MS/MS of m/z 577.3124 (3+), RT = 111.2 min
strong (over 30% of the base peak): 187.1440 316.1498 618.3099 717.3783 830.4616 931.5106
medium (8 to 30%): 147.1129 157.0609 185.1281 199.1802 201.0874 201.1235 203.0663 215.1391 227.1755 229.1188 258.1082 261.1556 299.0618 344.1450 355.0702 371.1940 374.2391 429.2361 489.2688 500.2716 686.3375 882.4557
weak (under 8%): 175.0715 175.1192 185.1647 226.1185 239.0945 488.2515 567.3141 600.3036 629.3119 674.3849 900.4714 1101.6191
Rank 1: SDILAEGITIVEDINK
Conf.: high
Modified residues: none; Elemental formula: C75H128N18O28; Theoretical neutral mass: 1728.9145 Da; Precursor mass error: +0.5 ppm; Explained intensity: 86%; From protein: Syntaxin-binding protein 2 (STXBP2, Q15833); Position in protein: 48-63; Precursor neutral mass: 1728.915 Da; Stretches of unproven order: S1-D2
Peak labels:
  147.11 y_1
  261.16 y_2
  374.24 y_3
  489.27 y_4
  618.31 y_5
  717.38 y_6
  830.46 y_7
  931.51 y_8
  1101.62 y_10
  203.07 b_2
  316.15 b_3
  429.24 b_4
  500.27 b_5
  629.31 b_6
  686.34 b_7
  900.47 b_9
  600.30 y_5-H2O
  882.46 b_9-H2O
  175.07 a_2
  185.13 int LA
  187.14 int IT-CO
  199.18 int IL-CO
  201.09 int AE
  201.12 int DI-CO
  215.14 int IT
  227.18 int IL
  229.12 int DI
  258.11 int AEG
  344.15 int VED
  371.19 int LAEG

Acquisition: The sample material stems from Homo sapiens. Conditions of this sample: strain: NB4; material: cells; medium: RPMI-1640; method: label-free nanoLC-MS/MS, Q Exactive, Top10 HCD. Dissociation method: HCD.